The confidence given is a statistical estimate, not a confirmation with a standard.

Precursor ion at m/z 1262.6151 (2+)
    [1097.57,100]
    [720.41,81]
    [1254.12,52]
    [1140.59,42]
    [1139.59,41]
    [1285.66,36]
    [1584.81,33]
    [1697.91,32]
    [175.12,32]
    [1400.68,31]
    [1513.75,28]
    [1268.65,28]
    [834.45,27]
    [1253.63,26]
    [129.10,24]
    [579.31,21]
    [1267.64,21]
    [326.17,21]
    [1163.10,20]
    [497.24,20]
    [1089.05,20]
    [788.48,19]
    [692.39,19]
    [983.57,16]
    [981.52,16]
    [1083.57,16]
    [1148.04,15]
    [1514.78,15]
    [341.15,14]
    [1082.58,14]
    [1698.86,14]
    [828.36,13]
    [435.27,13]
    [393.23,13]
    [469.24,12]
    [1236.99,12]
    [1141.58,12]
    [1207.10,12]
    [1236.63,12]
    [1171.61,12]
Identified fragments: y1+ at 175.12, y3+ at 393.23, y4+ at 579.31, y5+ at 692.39, y9+ at 1171.61, y10+ at 1285.66, y11+ at 1400.68, y12+ at 1513.75, y13+ at 1584.81, y14+ at 1697.91, y19++ at 1089.05, y8-NH3+ at 1097.57
Assignment: EAM[Oxidation]PEN[Ammonia-loss]GVLALDNGMYKLWFAR
Estimated confidence: medium
Measured neutral mass: 2523.216 Da

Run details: Organisms in this study: Nitratidesulfovibrio vulgaris str. Hildenborough and Methanococcus maripaludis S2. Recorded for this sample: material: whole cells; medium: CCMA medium, anaerobic, 37 °C; time: stationary phase. Digest: trypsin. Fragment spectra were generated by HCD and measured on Orbitrap Exploris 480.